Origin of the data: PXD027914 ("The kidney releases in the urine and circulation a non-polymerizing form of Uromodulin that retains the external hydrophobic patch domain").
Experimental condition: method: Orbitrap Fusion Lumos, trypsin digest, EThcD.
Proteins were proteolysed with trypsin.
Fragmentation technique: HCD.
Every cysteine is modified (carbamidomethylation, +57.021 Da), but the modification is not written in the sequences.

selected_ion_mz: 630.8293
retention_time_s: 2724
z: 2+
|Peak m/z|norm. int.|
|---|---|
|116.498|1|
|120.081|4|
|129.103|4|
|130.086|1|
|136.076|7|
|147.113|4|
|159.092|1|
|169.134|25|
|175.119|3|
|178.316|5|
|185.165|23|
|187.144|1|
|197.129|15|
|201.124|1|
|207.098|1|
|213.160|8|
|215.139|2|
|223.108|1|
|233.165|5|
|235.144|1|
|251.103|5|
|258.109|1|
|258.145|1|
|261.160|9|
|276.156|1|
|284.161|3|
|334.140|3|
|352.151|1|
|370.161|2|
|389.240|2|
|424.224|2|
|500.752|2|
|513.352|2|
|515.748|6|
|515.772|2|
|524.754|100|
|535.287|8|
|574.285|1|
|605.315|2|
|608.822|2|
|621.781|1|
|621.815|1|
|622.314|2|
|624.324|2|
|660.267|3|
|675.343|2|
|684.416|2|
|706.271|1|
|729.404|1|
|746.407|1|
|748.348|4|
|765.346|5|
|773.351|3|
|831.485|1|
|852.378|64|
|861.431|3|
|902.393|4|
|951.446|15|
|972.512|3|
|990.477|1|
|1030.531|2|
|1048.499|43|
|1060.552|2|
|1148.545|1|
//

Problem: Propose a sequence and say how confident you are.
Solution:
1) LVPVSCSELEK (prob. 99%)

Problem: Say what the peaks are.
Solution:
* 129.103 = y1-H2O
* 130.086 = y1-NH3
* 147.113 = y1
* 169.134 = int. VP-CO
* 185.165 = a2
* 197.129 = int. VP
* 213.160 = b2
* 258.145 = y2-H2O
* 276.156 = y2
* 284.161 = int. PVS
* 389.240 = y3
* 515.748 = y9-H2O^2
* 524.754 = y9^2
* 574.285 = y10^2
* 605.315 = y5
* 622.314 = p-NH3^2
* 660.267 = int. PVSCSE
* 765.346 = y6
* 852.378 = y7
* 951.446 = y8
* 1048.499 = y9